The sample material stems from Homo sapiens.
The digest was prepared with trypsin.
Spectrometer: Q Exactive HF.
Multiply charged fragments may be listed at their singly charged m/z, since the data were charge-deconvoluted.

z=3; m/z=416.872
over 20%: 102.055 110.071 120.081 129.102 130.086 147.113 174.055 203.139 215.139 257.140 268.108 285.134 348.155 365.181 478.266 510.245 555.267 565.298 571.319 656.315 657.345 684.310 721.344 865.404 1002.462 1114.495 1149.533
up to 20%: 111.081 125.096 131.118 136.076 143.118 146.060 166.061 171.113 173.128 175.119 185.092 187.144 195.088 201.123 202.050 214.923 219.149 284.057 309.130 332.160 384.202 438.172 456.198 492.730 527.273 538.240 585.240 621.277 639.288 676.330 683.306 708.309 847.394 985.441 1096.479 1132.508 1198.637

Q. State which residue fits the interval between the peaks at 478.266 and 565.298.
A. The difference is 87.032, which corresponds to serine (S), residue mass 87.032.

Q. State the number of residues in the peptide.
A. 10 residues long.

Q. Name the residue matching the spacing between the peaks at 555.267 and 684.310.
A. The spacing of 129.043 matches glutamate (E), whose residue mass is 129.043.

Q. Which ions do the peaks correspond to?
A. y1 +K at 147.113, y2 +W(diox) at 365.181, y3 +L at 478.266, y4 +S at 565.298, y7 +GNE at 865.404, y8 +H at 1002.462, y9 +F at 1149.533, b3 +VFH at 384.202, b5 +GN at 555.267, b6 +E at 684.310, y1-H2O at 129.102, y1-NH3 at 130.086, y2-NH3 at 348.155, y5-H2O at 676.330, y7-H2O at 847.394, y8-NH3 at 985.441, y8-H2O++ at 492.730, y9-NH3 at 1132.508, b5-NH3 at 538.240, a2 at 219.149, a5 at 527.273, a6 at 656.315, internal-SL-CO at 173.128, internal-HG at 195.088, internal-SL at 201.123, internal-FH-CO at 257.140, internal-FH at 285.134, internal-HGN at 309.130, internal-LW(diox) at 332.160, internal-HGNE at 438.172, internal-FHGN at 456.198, imm(E) at 102.055, imm(H) at 110.071, imm(F) at 120.081

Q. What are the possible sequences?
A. VFHGNESLW(diox)K
P(correct): 0.90
Next best: none

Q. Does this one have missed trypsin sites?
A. None.